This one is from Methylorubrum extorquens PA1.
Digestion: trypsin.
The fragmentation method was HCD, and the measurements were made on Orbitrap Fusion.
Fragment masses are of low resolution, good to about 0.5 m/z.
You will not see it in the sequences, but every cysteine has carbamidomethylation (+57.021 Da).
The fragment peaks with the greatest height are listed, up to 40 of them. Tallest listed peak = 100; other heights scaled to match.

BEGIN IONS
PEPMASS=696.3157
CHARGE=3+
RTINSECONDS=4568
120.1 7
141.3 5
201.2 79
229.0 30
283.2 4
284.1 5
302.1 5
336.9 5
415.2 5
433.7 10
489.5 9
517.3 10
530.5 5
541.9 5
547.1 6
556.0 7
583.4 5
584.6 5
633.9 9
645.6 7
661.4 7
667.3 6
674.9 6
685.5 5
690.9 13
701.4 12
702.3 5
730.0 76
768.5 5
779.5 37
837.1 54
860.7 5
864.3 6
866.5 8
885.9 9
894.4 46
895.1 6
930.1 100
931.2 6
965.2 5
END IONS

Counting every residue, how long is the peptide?
It contains 19 residues.

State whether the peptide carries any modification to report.
No, there is none to report.

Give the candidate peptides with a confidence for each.
1. DIADDVGGYAEDAYDRVSR (0.99)

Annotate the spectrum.
517.3 y4 | 866.5 y7 +AYD | 433.7 y7^2 | 556.0 y9^2 +ED | 701.4 y12^2 +GYA | 730.0 y13^2 +G | 779.5 y14^2 +V | 837.1 y15^2 +D | 894.4 y16^2 +D | 930.1 y17^2 +A | 229.0 b2 +DI | 415.2 b4 +AD | 489.5 b10^2 | 201.2 a2 | 885.9 y16-NH3^2 or y16-H2O^2

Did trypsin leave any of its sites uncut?
1 missed: after R16.

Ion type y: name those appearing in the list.
y4, y7, y9, y12, y13, y14, y15, y16 and y17.